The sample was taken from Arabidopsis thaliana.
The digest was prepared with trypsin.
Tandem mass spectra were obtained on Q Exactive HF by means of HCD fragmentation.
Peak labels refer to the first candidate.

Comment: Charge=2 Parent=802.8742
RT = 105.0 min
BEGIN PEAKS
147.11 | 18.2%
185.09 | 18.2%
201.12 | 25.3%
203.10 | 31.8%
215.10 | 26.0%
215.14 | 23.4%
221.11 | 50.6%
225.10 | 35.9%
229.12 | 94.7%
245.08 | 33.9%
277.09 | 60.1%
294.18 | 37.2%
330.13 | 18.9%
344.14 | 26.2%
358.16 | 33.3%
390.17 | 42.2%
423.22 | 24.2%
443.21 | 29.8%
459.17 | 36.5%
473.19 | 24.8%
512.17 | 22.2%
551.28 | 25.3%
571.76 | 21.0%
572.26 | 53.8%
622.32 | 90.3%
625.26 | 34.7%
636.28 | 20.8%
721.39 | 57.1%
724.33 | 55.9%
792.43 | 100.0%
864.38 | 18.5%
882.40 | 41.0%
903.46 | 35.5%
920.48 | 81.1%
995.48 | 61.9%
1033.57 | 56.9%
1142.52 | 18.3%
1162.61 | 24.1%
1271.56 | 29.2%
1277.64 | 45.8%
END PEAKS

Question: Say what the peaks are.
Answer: {"y2+ +TT": 221.11, "b2+ +SH": 225.10, "b5+ +DGD": 512.17, "b6+ +I": 625.26, "b7+ +V": 724.33, "b9+ +SA": 882.40, "b10+ +I": 995.48, "b11+ +M(+15.99)": 1142.52, "b11++": 571.76, "b12+ +E": 1271.56, "b12++": 636.28, "y2-H2O+": 203.10, "b9-H2O+": 864.38, "int(IM(+15.99)E)": 390.17}

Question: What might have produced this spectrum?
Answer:
* SHDGDIVSAIM(+15.99)ELTT	very strong
Likely co-fragmented peptide: IDVDELQAVAQEFK (2+, m/z 802.91): y1+ 147.11, b2+ 229.12, y2+ 294.18, y3+ 423.22, b4+ 443.21, y4+ 551.28, b5+ 572.26, y5+ 622.32, y6+ 721.39, y7+ 792.43, y8+ 920.48, y9+ 1033.57, y10+ 1162.61, y11+ 1277.64